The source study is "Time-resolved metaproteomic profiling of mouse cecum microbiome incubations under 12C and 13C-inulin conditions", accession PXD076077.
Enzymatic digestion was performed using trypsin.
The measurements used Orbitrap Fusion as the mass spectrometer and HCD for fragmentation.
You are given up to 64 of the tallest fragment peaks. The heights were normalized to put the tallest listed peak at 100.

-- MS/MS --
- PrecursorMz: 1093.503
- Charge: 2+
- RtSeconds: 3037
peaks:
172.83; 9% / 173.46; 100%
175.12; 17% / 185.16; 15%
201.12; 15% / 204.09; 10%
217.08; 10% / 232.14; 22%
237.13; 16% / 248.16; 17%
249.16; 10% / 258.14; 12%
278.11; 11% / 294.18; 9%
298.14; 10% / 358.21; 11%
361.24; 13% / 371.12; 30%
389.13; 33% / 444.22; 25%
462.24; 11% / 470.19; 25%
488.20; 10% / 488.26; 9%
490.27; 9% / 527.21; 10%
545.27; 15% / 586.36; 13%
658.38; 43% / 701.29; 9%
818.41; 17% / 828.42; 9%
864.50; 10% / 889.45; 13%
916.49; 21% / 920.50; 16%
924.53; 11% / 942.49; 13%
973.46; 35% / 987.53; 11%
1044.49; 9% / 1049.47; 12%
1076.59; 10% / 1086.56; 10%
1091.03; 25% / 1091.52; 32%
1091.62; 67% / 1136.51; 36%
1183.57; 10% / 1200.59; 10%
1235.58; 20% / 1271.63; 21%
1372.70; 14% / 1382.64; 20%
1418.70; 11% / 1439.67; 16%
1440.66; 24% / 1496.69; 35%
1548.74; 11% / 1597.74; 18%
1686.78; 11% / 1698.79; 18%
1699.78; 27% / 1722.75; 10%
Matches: {"ESATYTDFANINTGGVTPDGR": 0.99}
Modifications: none | Theoretical neutral mass: 2184.9924 Da | Matched intensity: 16% | Observed mass: 2184.991 Da
Ion assignments:
175.12  y1
217.08  b2
232.14  y2
444.22  y4
545.27  y5
973.46  y10
1086.56  y11
1183.57  y12-NH3
1200.59  y12
1271.63  y13
1418.70  y14